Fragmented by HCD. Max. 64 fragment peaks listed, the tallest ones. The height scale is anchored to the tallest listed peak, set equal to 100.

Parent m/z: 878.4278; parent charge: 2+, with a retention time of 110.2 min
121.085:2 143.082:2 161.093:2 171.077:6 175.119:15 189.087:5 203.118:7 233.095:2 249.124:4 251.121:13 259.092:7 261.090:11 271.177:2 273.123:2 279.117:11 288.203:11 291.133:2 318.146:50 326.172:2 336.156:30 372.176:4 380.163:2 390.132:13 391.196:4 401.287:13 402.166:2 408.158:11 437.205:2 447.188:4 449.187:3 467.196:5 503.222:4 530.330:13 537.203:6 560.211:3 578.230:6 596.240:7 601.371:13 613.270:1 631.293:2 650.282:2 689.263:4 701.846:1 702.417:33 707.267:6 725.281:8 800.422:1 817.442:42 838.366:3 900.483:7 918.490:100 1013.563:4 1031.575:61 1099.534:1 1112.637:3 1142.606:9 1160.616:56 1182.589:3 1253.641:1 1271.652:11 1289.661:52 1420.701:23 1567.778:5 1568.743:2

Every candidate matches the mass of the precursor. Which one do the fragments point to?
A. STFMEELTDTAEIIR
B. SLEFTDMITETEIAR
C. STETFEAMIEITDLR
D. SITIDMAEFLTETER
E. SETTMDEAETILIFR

Answer: A
Matched b and y ions by option: 19 for A, 1 for B, 4 for C, 1 for D and 1 for E.

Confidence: secure, 99%
Matched peaks: a2 161.093, b2-H2O 171.077, y1 175.119, b2 189.087, ME-CO internal 233.095, TF internal 249.124, FM-CO internal 251.121, EE internal 259.092, ME internal 261.090, y2-NH3 271.177, FM internal 279.117, y2 288.203, b3-H2O 318.146, b3 336.156, EEL internal 372.176, TFM internal 380.163, MEE internal 390.132, y3 401.287, FME internal 408.158, b4-H2O 449.187, b4 467.196, y4 530.330, FMEE internal 537.203, b5-H2O 578.230, b5 596.240, y5 601.371, y12-H2O++ 701.846, y6 702.417, b6-H2O 707.267, b6 725.281, y7-NH3 800.422, y7 817.442, b7 838.366, y8-H2O 900.483, y8 918.490, y9-H2O 1013.563, y9 1031.575, y10-H2O 1142.606, y10 1160.616, y11-H2O 1271.652, y11 1289.661, y12 1420.701, y13 1567.778